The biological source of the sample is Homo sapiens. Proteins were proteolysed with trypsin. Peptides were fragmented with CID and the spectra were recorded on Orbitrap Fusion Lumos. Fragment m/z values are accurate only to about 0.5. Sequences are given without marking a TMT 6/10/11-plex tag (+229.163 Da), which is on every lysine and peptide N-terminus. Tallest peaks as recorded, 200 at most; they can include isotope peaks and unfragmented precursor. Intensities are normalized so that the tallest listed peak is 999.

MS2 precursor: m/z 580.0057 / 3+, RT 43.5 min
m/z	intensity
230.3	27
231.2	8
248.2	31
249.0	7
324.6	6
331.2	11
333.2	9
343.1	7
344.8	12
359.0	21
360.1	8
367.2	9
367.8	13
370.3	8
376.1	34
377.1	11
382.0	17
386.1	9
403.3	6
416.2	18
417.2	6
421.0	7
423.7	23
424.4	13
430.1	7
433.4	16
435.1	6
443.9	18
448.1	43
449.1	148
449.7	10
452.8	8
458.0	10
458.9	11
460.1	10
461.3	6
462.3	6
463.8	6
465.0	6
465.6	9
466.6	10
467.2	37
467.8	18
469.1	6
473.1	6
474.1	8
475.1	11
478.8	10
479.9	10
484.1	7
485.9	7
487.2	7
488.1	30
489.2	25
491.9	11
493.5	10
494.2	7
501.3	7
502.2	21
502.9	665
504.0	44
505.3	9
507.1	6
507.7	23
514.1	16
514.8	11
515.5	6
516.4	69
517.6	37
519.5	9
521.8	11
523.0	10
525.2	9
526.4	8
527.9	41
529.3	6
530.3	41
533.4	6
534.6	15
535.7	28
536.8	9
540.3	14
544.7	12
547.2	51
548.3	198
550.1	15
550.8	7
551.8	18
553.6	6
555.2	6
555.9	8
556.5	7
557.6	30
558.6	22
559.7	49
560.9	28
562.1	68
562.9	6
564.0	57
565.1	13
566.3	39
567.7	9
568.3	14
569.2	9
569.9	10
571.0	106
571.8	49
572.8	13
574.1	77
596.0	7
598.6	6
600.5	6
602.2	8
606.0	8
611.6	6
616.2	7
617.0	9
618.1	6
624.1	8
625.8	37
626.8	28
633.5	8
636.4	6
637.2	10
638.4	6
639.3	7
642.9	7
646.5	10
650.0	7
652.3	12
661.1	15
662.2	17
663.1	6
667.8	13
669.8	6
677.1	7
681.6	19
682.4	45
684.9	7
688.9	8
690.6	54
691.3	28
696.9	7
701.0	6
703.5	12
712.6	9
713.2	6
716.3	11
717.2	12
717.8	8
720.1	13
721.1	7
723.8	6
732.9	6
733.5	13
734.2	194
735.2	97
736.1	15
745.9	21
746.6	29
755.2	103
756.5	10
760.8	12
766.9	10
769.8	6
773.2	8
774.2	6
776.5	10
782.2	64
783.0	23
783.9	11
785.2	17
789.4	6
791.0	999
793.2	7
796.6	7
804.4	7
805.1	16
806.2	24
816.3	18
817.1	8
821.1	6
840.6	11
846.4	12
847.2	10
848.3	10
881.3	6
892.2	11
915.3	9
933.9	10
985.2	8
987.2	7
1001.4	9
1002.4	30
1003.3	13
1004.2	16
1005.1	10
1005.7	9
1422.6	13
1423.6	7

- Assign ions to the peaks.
  376.1 → y1
502.9 → y5^2
625.8 → y7^2
690.6 → y8^2
488.1 → b2
734.2 → b4
574.1 → prec-H2O^3
377.1 → y1+i
735.2 → b4+i

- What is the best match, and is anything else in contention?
  1) EEMDASIKK (99%)

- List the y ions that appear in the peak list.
  y1, y5, y7 and y8.

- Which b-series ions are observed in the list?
  b2 and b4.

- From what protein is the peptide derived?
  Spermatogenesis-associated serine-rich protein 2 (SPATS2, Q86XZ4), residues 261 to 269.

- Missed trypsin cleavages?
  1, after K8.